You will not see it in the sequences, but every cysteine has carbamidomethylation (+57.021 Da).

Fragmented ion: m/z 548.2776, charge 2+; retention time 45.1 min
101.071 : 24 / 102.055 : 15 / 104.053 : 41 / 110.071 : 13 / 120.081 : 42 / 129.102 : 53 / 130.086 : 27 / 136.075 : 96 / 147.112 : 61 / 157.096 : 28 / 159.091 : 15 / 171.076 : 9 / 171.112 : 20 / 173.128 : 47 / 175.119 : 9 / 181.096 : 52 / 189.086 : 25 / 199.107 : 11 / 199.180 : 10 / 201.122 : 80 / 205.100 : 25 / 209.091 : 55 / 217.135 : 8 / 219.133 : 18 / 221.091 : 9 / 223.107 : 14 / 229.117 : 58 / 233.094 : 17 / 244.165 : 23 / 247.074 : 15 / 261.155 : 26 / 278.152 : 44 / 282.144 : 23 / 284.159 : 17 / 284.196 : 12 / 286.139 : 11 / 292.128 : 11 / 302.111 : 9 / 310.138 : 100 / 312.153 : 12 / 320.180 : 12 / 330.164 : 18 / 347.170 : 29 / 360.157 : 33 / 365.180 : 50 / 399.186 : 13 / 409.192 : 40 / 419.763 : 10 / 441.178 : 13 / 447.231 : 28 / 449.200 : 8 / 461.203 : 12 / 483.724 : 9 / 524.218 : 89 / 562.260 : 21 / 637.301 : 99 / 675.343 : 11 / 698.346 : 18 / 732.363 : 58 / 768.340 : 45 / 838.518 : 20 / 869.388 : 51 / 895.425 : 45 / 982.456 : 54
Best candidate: ISYGLDWNK
P(correct): 0.99
Modifications: none
Molecular formula: C51H74N12O15
Share of listed intensity explained: 33%
Bonds covered: 8 of 8
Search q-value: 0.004
Protein: Beta-hexosaminidase (LOC116287940, A0A6P8HD84)
Measured neutral mass: 1094.541 Da
Peptide ends: one end was not made by the enzyme
Order not shown by the fragments: none
What each peak is: y1-H2O (129.102), y1-NH3 (130.086), imm(Y) (136.075), y1 (147.112), imm(W) (159.091), a2 (173.128), b2 (201.122), y2 (261.155), internal GLD (286.139), y3 (447.231), internal YGLD (449.200), y4 (562.260), y5 (675.343), y6 (732.363), y7 (895.425), y8 (982.456)

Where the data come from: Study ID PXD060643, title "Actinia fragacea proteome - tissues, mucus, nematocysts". In terms of species, the sample is from Actinia fragacea. For digestion, trypsin was used. Measurements were performed with Q Exactive HF as the instrument.